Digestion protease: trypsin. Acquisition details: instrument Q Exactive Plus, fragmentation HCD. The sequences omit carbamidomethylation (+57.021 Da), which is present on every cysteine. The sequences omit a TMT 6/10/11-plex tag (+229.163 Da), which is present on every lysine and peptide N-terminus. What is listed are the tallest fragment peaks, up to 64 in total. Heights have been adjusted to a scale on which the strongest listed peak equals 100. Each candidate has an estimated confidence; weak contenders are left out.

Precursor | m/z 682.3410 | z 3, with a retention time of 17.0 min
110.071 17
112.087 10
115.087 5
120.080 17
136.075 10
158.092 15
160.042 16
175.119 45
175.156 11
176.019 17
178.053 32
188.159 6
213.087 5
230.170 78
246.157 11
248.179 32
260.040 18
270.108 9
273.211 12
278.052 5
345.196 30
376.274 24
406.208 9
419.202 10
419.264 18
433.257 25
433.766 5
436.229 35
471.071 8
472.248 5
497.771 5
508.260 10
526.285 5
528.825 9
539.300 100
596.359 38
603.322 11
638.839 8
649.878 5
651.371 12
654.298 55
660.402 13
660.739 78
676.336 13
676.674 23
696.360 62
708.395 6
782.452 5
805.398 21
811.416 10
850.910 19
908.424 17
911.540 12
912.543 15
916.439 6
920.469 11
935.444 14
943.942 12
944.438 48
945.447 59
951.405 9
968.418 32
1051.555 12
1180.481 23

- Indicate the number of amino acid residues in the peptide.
  Its length is 13 residues.

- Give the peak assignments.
  539.300 b5(2+)
230.170 intact tag
696.360 b8(2+)
654.298 y5
175.119 y1
436.229 y4
968.418 y8
345.196 b1
433.257 b3(2+)
676.674 prec-NH3(3+)
1180.481 y10
805.398 b9(2+)
850.910 y12(2+)
120.080 Imm-F
158.092 y1-NH3
676.336 prec-H2O(3+)
603.322 b6(2+)
112.087 Imm-R-NH3
419.202 y4-NH3
508.260 b2
136.075 Imm-Y
951.405 y8-NH3
638.839 b7(2+)
213.087 internal PD

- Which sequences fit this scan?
  DYKPDQADW[+31.9898]FGGR (confidence 0.90)